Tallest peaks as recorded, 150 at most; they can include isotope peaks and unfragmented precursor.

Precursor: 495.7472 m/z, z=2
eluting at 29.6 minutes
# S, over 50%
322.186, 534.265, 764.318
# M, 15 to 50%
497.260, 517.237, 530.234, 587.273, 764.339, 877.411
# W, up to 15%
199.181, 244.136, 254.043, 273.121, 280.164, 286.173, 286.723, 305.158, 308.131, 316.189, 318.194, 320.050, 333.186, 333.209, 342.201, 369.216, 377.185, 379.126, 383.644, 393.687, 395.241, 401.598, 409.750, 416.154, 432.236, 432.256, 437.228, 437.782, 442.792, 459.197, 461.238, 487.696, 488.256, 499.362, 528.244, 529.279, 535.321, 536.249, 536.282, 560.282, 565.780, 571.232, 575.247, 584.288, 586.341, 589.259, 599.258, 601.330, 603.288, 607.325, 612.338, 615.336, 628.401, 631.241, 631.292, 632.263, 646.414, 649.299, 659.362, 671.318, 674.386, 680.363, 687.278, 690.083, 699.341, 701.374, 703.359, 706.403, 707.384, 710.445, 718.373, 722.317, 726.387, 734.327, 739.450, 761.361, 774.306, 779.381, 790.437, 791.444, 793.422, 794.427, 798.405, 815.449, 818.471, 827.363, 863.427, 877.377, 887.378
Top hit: LIDDPDFR
Certainty: very high, 99%
Competing matches: none found
Mods: none
Formula: C44H67N11O15
Monoisotopic mass: 989.4818 Da
Mass error: -2.0 ppm
Bond coverage: 4 of 7
Neutral mass: 989.480 Da
Order not fixed by the main ion series: P5-D6, F7-R8
Annotated peaks: 764.318 is y6, 322.186 is y2, 534.265 is y4, 517.237 is y4-NH3, 305.158 is y2-NH3, 199.181 is a2, 342.201 is b3, 632.263 is y5-NH3

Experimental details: Biological source: Caulobacter vibrioides NA1000. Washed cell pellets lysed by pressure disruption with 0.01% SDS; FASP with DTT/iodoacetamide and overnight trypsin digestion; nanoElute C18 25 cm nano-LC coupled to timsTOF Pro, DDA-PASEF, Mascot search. Enzymatic digestion was performed using trypsin. Run on timsTOF Pro.